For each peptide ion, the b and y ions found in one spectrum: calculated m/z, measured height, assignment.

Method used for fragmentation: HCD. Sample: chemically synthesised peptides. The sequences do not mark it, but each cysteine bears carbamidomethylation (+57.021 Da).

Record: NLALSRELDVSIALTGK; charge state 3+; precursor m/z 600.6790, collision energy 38
147.113 | 37.9 = y1
204.134 | 73.2 = y2
228.134 | 71.0 = b2
299.171 | 31.5 = b3
305.182 | 100.0 = y3
418.266 | 33.7 = y4
489.303 | 41.8 = y5
602.387 | 17.6 = y6
655.389 | 1.7 = b6
689.419 | 28.3 = y7
694.891 | 14.5 = y13++
751.433 | 21.4 = y14++
784.431 | 5.2 = b7
786.951 | 46.7 = y15++
788.488 | 11.2 = y8
903.515 | 6.7 = y9
1012.542 | 21.0 = b9
1016.599 | 1.7 = y10
1198.643 | 4.7 = b11

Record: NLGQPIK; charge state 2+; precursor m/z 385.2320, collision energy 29
147.113 | 52.0 = y1
228.134 | 13.7 = b2
260.197 | 9.4 = y2
285.156 | 4.5 = b3
357.250 | 100.0 = y3
413.214 | 1.3 = b4
485.308 | 9.9 = y4
542.330 | 88.4 = y5
655.414 | 24.7 = y6

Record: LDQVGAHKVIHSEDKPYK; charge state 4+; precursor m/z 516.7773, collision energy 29
147.113 | 10.4 = y1
229.118 | 21.4 = b2
357.177 | 4.8 = b3
407.229 | 5.0 = y3
433.716 | 4.0 = y7++
472.253 | 2.3 = b13+++
494.268 | 5.9 = y12+++
502.246 | 7.2 = y8++
535.324 | 7.5 = y4
536.955 | 14.4 = y14+++
569.977 | 22.1 = y15+++
608.322 | 5.0 = y10++
612.664 | 21.1 = y16+++
639.999 | 5.5 = b17+++
650.351 | 4.5 = y5
651.006 | 100.0 = y17+++
672.370 | 4.8 = y11++
721.363 | 2.2 = b7
740.899 | 4.1 = y12++
776.418 | 3.0 = y13++
804.928 | 26.0 = y14++
854.462 | 8.3 = y15++
866.425 | 8.6 = y7
1003.484 | 2.7 = y8

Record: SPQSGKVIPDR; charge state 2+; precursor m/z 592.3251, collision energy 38
175.119 | 77.8 = y1
185.092 | 24.4 = b2
290.146 | 3.5 = y2
313.151 | 19.8 = b3
364.227 | 1.8 = y6++
387.199 | 73.1 = y3
392.737 | 1.4 = y7++
400.183 | 8.0 = b4
436.253 | 6.5 = y8++
457.204 | 3.6 = b5
500.283 | 48.0 = y4
505.269 | 2.4 = b10++
548.809 | 41.4 = y10++
585.299 | 6.8 = b6
599.351 | 51.2 = y5
684.367 | 10.3 = b7
727.446 | 16.9 = y6
784.468 | 50.0 = y7
797.452 | 5.7 = b8
871.500 | 100.0 = y8
999.558 | 35.2 = y9
1009.531 | 2.5 = b10
1096.611 | 1.0 = y10

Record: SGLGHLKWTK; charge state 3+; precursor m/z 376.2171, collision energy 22
145.061 | 16.2 = b2
147.113 | 5.1 = y1
226.616 | 0.7 = b5++
248.160 | 2.3 = y2
258.145 | 2.2 = b3
281.671 | 0.7 = y4++
338.213 | 2.8 = y5++
347.206 | 3.7 = b7++
406.742 | 10.6 = y6++
434.240 | 4.2 = y3
435.253 | 49.0 = y7++
440.245 | 0.7 = b8++
490.769 | 1.2 = b9++
491.795 | 71.7 = y8++
520.306 | 100.0 = y9++
562.335 | 3.3 = y4
565.309 | 0.9 = b6
675.419 | 4.3 = y5
869.499 | 1.4 = y7

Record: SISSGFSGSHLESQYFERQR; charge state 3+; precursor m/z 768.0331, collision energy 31
175.119 | 4.5 = y1
201.123 | 28.1 = b2
230.143 | 1.0 = y3++
288.155 | 5.6 = b3
303.178 | 1.3 = y2
459.279 | 3.3 = y3
557.275 | 2.4 = y8++
588.321 | 1.0 = y4
621.797 | 2.5 = y9++
666.309 | 2.4 = b7
678.339 | 4.3 = y10++
746.868 | 6.2 = y11++
790.384 | 5.0 = y12++
818.895 | 17.5 = y13++
862.411 | 37.1 = y14++
935.945 | 15.9 = y15++
964.456 | 29.4 = y16++
1000.461 | 1.6 = b18++
1007.972 | 30.5 = y17++
1051.488 | 100.0 = y18++
1113.544 | 2.5 = y8

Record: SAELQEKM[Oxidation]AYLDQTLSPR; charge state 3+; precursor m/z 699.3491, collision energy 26
159.076 | 21.7 = b2
175.119 | 5.4 = y1
272.172 | 22.5 = y2
288.119 | 33.1 = b3
351.201 | 2.6 = y6++
359.204 | 47.4 = y3
401.203 | 11.5 = b4
408.714 | 2.5 = y7++
465.256 | 5.3 = y8++
467.221 | 12.2 = b8++
472.288 | 43.1 = y4
502.740 | 22.2 = b9++
529.262 | 7.3 = b5
546.788 | 2.3 = y9++
573.336 | 52.6 = y5
584.271 | 16.8 = b10++
640.813 | 6.9 = b11++
658.304 | 10.1 = b6
698.327 | 12.2 = b12++
701.394 | 42.1 = y6
719.872 | 9.8 = y12++
762.356 | 7.6 = b13++
784.393 | 11.8 = y13++
786.399 | 5.6 = b7
812.880 | 13.3 = b14++
816.421 | 100.0 = y7
848.422 | 17.5 = y14++
904.964 | 23.6 = y15++
929.505 | 54.0 = y8
933.435 | 6.4 = b8
969.485 | 15.6 = y16++
1004.472 | 37.5 = b9
1092.568 | 9.9 = y9
1167.535 | 26.5 = b10
1280.619 | 9.1 = b11
1395.646 | 5.5 = b12

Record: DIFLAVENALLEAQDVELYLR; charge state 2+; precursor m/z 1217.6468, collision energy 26
175.119 | 5.3 = y1
229.118 | 5.1 = b2
288.203 | 9.4 = y2
376.187 | 19.8 = b3
451.266 | 12.5 = y3
489.271 | 18.4 = b4
560.308 | 43.9 = b5
564.350 | 9.3 = y4
659.376 | 27.0 = b6
693.393 | 14.0 = y5
788.419 | 14.1 = b7
792.461 | 6.8 = y6
902.462 | 10.4 = b8
907.488 | 8.9 = y7
973.499 | 100.0 = b9
973.515 | 100.0 = y17++
1035.547 | 14.4 = y8
1086.583 | 20.8 = b10
1106.584 | 29.9 = y9
1199.667 | 7.8 = b11
1235.627 | 39.7 = y10
1328.710 | 2.5 = b12
1348.711 | 35.5 = y11
1461.795 | 25.3 = y12
1532.832 | 10.0 = y13
1646.875 | 12.7 = y14
1775.917 | 15.1 = y15
1874.986 | 7.4 = y16
1946.023 | 4.3 = y17

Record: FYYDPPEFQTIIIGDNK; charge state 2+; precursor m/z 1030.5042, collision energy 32
147.113 | 5.7 = y1
261.156 | 33.3 = y2
311.139 | 50.2 = b2
376.183 | 5.4 = y3
433.204 | 36.4 = y4
474.202 | 3.5 = b3
546.288 | 25.6 = y5
589.229 | 9.0 = b4
659.372 | 21.2 = y6
686.282 | 2.3 = b5
687.867 | 8.5 = y12++
736.393 | 100.0 = y13++
772.456 | 6.4 = y7
783.335 | 0.9 = b6
873.504 | 9.0 = y8
912.377 | 2.4 = b7
1001.563 | 6.0 = y9
1059.446 | 2.9 = b8
1148.631 | 7.8 = y10
1187.504 | 1.4 = b9
1277.674 | 3.3 = y11
1288.552 | 0.6 = b10
1374.726 | 14.9 = y12
1401.636 | 0.7 = b11
1471.779 | 33.2 = y13
1586.806 | 4.2 = y14
1749.869 | 1.3 = y15

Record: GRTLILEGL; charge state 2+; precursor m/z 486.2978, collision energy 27
132.102 | 33.3 = y1
189.123 | 67.2 = y2
214.130 | 1.2 = b2
271.176 | 0.6 = b5++
315.178 | 0.5 = b3
318.166 | 9.4 = y3
327.719 | 3.1 = b6++
392.240 | 3.5 = b7++
420.751 | 4.6 = b8++
428.262 | 6.6 = b4
431.250 | 6.8 = y4
541.346 | 46.8 = b5
544.334 | 0.9 = y5
654.430 | 63.2 = b6
758.466 | 0.3 = y7
783.472 | 100.0 = b7
840.494 | 42.5 = b8

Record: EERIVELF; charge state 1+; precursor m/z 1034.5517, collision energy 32
166.086 | 3.9 = y1
259.092 | 7.2 = b2
279.170 | 6.1 = y2
415.194 | 52.2 = b3
528.278 | 13.4 = b4
627.346 | 20.1 = b5
756.389 | 100.0 = b6
776.466 | 44.0 = y6
869.473 | 43.6 = b7
905.509 | 96.4 = y7

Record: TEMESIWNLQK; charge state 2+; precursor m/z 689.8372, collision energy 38
147.113 | 12.0 = y1
231.098 | 100.0 = b2
275.171 | 14.6 = y2
344.692 | 0.3 = y5++
362.138 | 7.5 = b3
388.255 | 22.2 = y3
491.181 | 1.9 = b4
502.298 | 24.6 = y4
578.213 | 1.1 = b5
688.378 | 33.1 = y5
801.462 | 6.6 = y6
877.376 | 0.4 = b7
888.494 | 17.3 = y7
1017.536 | 9.4 = y8
1148.577 | 7.1 = y9

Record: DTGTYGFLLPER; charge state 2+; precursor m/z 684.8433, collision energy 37
175.119 | 36.0 = y1
217.082 | 26.8 = b2
274.103 | 4.9 = b3
304.162 | 2.7 = y2
375.151 | 8.8 = b4
401.214 | 81.7 = y3
514.298 | 40.2 = y4
538.214 | 0.4 = b5
595.236 | 1.0 = b6
627.382 | 40.6 = y5
742.304 | 0.6 = b7
774.451 | 26.7 = y6
831.472 | 100.0 = y7
855.388 | 0.5 = b8
994.536 | 52.1 = y8
1095.583 | 6.6 = y9
1152.605 | 17.3 = y10

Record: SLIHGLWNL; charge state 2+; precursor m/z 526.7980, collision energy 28
132.102 | 40.3 = y1
201.123 | 23.7 = b2
246.145 | 38.4 = y2
314.207 | 1.3 = b3
404.229 | 15.0 = b7++
432.224 | 7.0 = y3
451.266 | 20.8 = b4
461.251 | 21.3 = b8++
508.288 | 28.5 = b5
621.372 | 100.0 = b6
739.389 | 5.8 = y6
807.451 | 66.2 = b7
852.473 | 11.2 = y7
921.494 | 84.9 = b8